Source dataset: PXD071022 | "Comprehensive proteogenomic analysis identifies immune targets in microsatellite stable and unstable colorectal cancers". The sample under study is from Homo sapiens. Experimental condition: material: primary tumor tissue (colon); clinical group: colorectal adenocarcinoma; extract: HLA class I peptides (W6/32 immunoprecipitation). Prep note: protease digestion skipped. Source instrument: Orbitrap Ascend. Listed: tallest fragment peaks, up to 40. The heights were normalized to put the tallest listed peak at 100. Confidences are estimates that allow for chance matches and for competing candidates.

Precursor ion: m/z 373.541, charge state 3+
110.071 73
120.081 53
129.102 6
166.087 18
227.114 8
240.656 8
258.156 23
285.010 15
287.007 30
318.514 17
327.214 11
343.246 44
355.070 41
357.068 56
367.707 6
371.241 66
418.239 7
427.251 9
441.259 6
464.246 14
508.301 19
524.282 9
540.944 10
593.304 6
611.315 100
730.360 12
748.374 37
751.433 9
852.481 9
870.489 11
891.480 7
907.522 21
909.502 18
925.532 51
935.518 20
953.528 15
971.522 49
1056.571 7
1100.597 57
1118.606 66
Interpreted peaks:
y1	166.087
y4	524.282
y5	611.315
y6	748.374
b2	258.156
b3	371.241
b4	508.301
b6	751.433
b7	852.481
b8	953.528
y5-H2O	593.304
y6-H2O	730.360
b6-NH3(2+)	367.707
b8-H2O	935.518
a3	343.246
a8	925.532
precursor	1118.606
Imm-H	110.071
Imm-F	120.081
Best match: RTIHSRTTF
Posterior probability: 99%
Modified residues: none | Molecular formula: C48H79N17O14 | Calculated mass: 1117.5992 Da | Explained intensity: 61% | Protein: Lipase maturation factor 2 (LMF2, Q9BU23) | Position in protein: 344-352 | Protein's organism: Homo sapiens | Neutral mass: 1117.601 Da | Order not fixed by the main ion series: R1-T2